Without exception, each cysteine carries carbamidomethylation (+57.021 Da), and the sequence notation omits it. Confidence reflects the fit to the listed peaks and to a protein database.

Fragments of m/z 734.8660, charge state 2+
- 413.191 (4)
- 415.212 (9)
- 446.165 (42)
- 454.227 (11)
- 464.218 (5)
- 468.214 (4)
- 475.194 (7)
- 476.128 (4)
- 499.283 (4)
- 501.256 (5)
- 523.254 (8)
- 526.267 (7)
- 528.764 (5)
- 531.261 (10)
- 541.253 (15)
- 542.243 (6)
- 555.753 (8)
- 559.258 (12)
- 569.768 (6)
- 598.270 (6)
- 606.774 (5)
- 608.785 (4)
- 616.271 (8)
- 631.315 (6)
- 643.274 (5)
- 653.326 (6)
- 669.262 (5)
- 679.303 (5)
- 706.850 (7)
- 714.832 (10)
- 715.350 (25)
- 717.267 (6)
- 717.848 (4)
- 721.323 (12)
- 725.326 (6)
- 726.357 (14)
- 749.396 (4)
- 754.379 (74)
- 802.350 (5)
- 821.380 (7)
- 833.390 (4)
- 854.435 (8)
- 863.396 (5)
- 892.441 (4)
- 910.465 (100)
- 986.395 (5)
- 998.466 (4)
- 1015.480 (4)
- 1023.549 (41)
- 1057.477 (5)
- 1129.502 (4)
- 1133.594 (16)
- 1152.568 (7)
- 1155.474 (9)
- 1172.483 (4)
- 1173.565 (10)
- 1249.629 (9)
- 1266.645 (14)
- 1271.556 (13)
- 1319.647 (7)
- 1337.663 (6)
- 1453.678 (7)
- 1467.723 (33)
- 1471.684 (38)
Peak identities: {"454.227": "y4", "653.326": "y6 +QA", "754.379": "y7 +T", "910.465": "y9 +GV", "1023.549": "y10 +L", "1266.645": "y12 +DQ", "1337.663": "y13 +A", "446.165": "b4", "559.258": "b5 +L", "616.271": "b6 +G", "715.350": "b7 +V", "1015.480": "b10 +TQA", "892.441": "y9-H2O", "1133.594": "y11-H2O", "1249.629": "y12-NH3", "1319.647": "y13-H2O", "541.253": "b5-H2O", "598.270": "b6-H2O", "998.466": "b10-NH3", "531.261": "a5", "726.357": "prec-NH3^2"}
Match: MADQLGVTQAGYSK, probability 99%
Modifications: none; Elemental formula: C62H101N17O22S; Theoretical neutral mass: 1467.7028 Da; Backbone bonds with an ion: 8 of 13; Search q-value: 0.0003; Neutral mass: 1467.717 Da; Cleavage: one end was not made by the enzyme; Order not shown by the fragments: D3-Q4, Q9-A10, G11-K14

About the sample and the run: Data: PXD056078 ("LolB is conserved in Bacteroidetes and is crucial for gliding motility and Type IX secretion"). The sample originates from Flavobacterium johnsoniae. Protein digestion was performed with trypsin. These spectra were measured on timsTOF Pro.